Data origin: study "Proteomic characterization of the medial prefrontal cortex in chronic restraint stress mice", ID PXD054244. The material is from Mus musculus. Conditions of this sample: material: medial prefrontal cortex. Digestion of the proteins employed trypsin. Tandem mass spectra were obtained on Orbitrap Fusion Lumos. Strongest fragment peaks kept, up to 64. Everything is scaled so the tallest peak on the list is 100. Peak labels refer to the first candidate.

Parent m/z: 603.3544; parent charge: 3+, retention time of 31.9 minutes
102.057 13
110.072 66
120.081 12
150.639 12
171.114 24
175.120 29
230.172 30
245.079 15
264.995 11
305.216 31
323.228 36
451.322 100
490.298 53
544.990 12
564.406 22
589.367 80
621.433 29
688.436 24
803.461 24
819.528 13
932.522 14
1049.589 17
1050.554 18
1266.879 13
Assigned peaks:
  451.322 y1 +K(tmtpro)
  564.406 y2 +I
  621.433 y3 +G
  819.528 y5 +PT
  490.298 b3 +(tmtpro)-GGA
  589.367 b4 +V
  688.436 b5 +V
  803.461 b6 +D
  171.114 int. AV
  245.079 int. DE
  102.057 immonium E
  305.216 intact tag
Candidate sequences:
* (tmtpro)-GGAVVDEGPTGIK(tmtpro) (confident)
Mods: a TMTpro tag on the N-terminus and a TMTpro tag on K13 | Elemental formula: C67[13C]14H136N16[15N]4O25 | Calculated mass: 1807.0337 Da | Mass error: +4.3 ppm | Share of listed intensity explained: 61% | Source protein: Monocarboxylate transporter 4 (Slc16a3, P57787) | Position in protein: 2-14 | Organism: Mus musculus | Observed mass: 1807.041 Da